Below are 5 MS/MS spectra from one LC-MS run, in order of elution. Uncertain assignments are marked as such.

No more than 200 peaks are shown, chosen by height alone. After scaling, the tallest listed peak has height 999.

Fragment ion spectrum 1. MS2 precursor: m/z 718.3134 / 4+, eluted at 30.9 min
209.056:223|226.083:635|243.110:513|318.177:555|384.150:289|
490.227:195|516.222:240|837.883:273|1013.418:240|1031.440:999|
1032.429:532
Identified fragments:
y8	1031.440
y8++	516.222
y8-H2O	1013.418
Proposed peptide: VMNFTESEQWDMVIEGNDY(+79.97)LLEK (prob. 60%)

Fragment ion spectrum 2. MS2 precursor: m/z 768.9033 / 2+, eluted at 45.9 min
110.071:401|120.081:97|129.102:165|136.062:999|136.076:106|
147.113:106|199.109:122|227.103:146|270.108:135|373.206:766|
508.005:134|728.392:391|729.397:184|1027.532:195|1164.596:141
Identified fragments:
y1	147.113
y3	373.206
b6	728.392
b9	1027.532
b10	1164.596
y1-H2O	129.102
internal PE-CO	199.109
internal PE	227.103
H immonium	110.071
b6 isotope	729.397
Proposed peptide: RETLLDAVEHPEK (prob. 90%)

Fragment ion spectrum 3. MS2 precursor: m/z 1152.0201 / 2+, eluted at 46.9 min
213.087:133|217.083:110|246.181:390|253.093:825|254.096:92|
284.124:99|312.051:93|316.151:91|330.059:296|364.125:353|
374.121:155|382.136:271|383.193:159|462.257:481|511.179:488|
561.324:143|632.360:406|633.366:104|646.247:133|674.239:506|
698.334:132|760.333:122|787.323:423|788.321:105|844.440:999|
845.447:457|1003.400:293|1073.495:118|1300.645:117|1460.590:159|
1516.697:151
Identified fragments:
y2	246.181
y4	462.257
y5	561.324
y6	632.360
y8	844.440
y10	1073.495
y12	1300.645
y14	1516.697
b2	253.093
b3	382.136
b4	511.179
b5	674.239
b6	787.323
b8	1003.400
b3-H2O	364.125
a5	646.247
internal DP	213.087
internal TD	217.083
internal PDA	284.124
internal VSE	316.151
internal DEE	374.121
internal PDAV	383.193
b2 isotope	254.096
y6 isotope	633.366
b6 isotope	788.321
y8 isotope	845.447
Proposed peptide: HDEEYLTDNINDPDAVSEVK (prob. 99%)

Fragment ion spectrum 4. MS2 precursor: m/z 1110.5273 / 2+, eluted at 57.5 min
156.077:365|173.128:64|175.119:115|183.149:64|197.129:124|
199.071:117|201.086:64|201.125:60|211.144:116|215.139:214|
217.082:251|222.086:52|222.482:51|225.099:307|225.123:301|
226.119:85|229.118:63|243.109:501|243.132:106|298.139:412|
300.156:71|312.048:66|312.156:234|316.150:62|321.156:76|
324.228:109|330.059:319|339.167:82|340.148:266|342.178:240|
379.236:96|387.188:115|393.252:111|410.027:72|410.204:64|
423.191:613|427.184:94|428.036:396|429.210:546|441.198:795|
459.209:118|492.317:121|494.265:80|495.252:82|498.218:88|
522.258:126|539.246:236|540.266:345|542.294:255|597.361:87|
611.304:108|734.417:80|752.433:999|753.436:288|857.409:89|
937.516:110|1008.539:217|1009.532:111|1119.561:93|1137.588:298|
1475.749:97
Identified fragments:
y1	156.077
y2	243.109
y3	342.178
y4	429.210
y5	542.294
y7	752.433
y9	937.516
y10	1008.539
y11	1137.588
b2	243.132
b4	459.209
y2-H2O	225.099
y7-H2O	734.417
b2-H2O	225.123
b3-H2O	340.148
b4-H2O	441.198
b5-H2O	540.266
b6-H2O	611.304
a2	215.139
internal TV-CO	173.128
internal PL-CO	183.149
internal DT-H2O	199.071
internal EA	201.086
internal TV	201.125
internal PL	211.144
internal DT	217.082
internal QP	226.119
internal ID	229.118
internal DTV-H2O	298.139
internal VEA	300.156
internal DTV	316.150
internal PLL	324.228
internal DTVA	387.188
internal PLLSVS	597.361
y7 isotope	753.436
Proposed peptide: EIDTVAS(+79.97)STVEAGQPLLSVSH (prob. 35%); EIDTVASS(+79.97)TVEAGQPLLSVSH (prob. 30%); EIDTVASST(+79.97)VEAGQPLLSVSH (prob. 30%)
The site of the modification is ambiguous.

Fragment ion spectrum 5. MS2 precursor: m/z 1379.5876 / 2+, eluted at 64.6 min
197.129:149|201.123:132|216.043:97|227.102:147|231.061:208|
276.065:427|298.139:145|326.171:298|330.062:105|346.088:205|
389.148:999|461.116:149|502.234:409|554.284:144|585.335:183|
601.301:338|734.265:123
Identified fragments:
b2	276.065
b3	389.148
b4	502.234
b5	601.301
y2-H2O	231.061
y3-H2O	346.088
y4-H2O	461.116
internal PV	197.129
internal PE	227.102
internal PEA	298.139
internal PVE	326.171
internal PVELD	554.284
Proposed peptide: C(+57.02)DLLVLKPEAYQT(+79.97)PVELDDDDDD (prob. 50%); C(+57.02)DLLVLKPEAY(+79.97)QTPVELDDDDDD (prob. 5%)
The site of the modification is ambiguous.

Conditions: This sample is of Klebsiella pneumoniae origin. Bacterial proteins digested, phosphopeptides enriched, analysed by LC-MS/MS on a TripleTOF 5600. Recorded for this sample: extract: phosphopeptide enrichment. Protease: trypsin. The experiment used TripleTOF 5600 as its mass spectrometer.